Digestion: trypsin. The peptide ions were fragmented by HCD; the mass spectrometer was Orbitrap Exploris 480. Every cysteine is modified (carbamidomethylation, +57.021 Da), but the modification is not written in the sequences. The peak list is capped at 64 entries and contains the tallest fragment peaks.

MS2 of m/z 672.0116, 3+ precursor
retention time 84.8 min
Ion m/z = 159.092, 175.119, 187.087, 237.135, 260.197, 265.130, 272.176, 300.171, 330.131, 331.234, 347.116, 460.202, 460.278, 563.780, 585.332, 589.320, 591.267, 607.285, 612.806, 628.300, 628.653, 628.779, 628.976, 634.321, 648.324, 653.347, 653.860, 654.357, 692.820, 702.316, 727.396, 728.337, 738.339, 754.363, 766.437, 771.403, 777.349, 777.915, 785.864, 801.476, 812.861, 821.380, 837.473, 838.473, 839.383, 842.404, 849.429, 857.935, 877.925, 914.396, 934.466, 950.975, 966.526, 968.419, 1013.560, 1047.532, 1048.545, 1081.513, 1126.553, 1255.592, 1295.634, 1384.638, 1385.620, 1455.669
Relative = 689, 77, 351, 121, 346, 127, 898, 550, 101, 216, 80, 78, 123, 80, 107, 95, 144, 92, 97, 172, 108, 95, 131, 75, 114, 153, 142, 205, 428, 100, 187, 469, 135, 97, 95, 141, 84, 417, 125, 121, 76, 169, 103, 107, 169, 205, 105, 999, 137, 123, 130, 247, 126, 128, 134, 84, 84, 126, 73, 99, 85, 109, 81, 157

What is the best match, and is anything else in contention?
* LWCTFHRPDLVEEAIK | secure, 99%

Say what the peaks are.
857.935 -> y14++ | 272.176 -> a2 | 159.092 -> W immonium | 300.171 -> b2 | 777.915 -> y13++ | 260.197 -> y2 | 950.975 -> y15++ | 331.234 -> y3 | 842.404 -> b13++ | 654.357 -> y11++ iso1 | 727.396 -> y12++ | 653.860 -> y11++ | 877.925 -> b14++ | 1013.560 -> y9 | 934.466 -> b15++ | 1081.513 -> b8-NH3 | 460.278 -> y4 | 801.476 -> y7 | 585.332 -> y10++ | 849.429 -> y14-NH3++ | 330.131 -> int EEA | 589.320 -> y5 | 607.285 -> b9++ | 347.116 -> int WC | 460.202 -> b3 | 634.321 -> y15+++